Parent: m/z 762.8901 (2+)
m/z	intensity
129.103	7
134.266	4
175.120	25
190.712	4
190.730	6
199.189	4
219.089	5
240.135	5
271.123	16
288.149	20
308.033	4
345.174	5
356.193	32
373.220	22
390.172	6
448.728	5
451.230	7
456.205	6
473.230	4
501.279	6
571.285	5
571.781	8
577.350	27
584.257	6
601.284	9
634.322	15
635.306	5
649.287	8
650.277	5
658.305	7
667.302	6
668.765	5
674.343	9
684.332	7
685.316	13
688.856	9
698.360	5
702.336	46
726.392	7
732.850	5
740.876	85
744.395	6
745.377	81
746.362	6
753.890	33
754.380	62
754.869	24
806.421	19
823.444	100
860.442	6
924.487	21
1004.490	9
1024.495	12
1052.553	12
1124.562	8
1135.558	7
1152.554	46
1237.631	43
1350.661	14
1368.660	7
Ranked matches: {"MRGQQTPPQQPTR": "confident, 99%"}
PTMs: none; Monoisotopic mass: 1523.7627 Da; Mass error: +1.9 ppm; Intensity explained: 62%; Cleavages seen: 10 of 12; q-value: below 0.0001; From protein: Translation initiation factor 1A (eif1a, Q6LZM1); Protein positions: 1-13; Neutral mass: 1523.766 Da
Matched peaks: 175.120: y1 | 373.220: y3 | 501.279: y4 | 726.392: y6 | 823.444: y7 | 924.487: y8 | 1052.553: y9 | 1237.631: y11 | 288.149: b2 | 345.174: b3 | 473.230: b4 | 601.284: b5 | 702.336: b6 | 448.728: b8(2+) | 1024.495: b9 | 1152.554: b10 | 1350.661: b12 | 356.193: y3-NH3 | 806.421: y7-NH3 | 688.856: y12-NH3(2+) | 271.123: b2-NH3 | 456.205: b4-NH3 | 584.257: b5-NH3 | 684.332: b6-H2O | 685.316: b6-NH3 | 674.343: a6 | 1124.562: a10 | 753.890: p-H2O(2+) | 754.380: p-NH3(2+) | 451.230: internal PPQQ

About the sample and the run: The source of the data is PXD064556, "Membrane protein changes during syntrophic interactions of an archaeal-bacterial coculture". The study covers Nitratidesulfovibrio vulgaris str. Hildenborough and Methanococcus maripaludis S2. Experimental condition: treatment: monoculture; material: whole cells; medium: CCMA medium, anaerobic, 37 °C; time: stationary phase. enzyme=trypsin. Spectra were recorded on Orbitrap Exploris 480 using HCD fragmentation.